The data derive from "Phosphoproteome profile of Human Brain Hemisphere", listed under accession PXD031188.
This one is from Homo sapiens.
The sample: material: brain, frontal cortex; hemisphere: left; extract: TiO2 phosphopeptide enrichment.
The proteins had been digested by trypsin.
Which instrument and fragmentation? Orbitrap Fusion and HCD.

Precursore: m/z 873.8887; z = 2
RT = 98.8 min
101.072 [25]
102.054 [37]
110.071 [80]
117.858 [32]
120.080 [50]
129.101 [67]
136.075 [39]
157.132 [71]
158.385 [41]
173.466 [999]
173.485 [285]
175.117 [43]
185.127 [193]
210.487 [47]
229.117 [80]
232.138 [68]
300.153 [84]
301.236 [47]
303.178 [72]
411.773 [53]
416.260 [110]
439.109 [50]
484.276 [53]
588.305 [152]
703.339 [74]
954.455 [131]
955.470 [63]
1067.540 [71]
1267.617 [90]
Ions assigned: y1 (175.117) | y2 (232.138) | y3 (303.178) | y4 (416.260) | y6 (588.305) | y7 (703.339) | b2 (185.127) | b5 (484.276) | a2 (157.132) | int(AVE) (300.153) | imm(E) (102.054)
Possible peptides: {"LAVEALS[Phospho]S[Phospho]LDGDLAGR": "99%"}
Mods: phosphorylation on S7 and phosphorylation on S8 | Chemical formula: C67H117N19O31P2 | Precursor mass error: -0.6 ppm | Explained intensity: 30% | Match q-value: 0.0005 | From protein: Creatine kinase B-type (CKB, P12277) | Residues: 157-172 | Organism: Homo sapiens | Precursor neutral mass: 1745.763 Da | Stretches of unproven order: L1-A2, V3-A5, L6-L9, G11-D12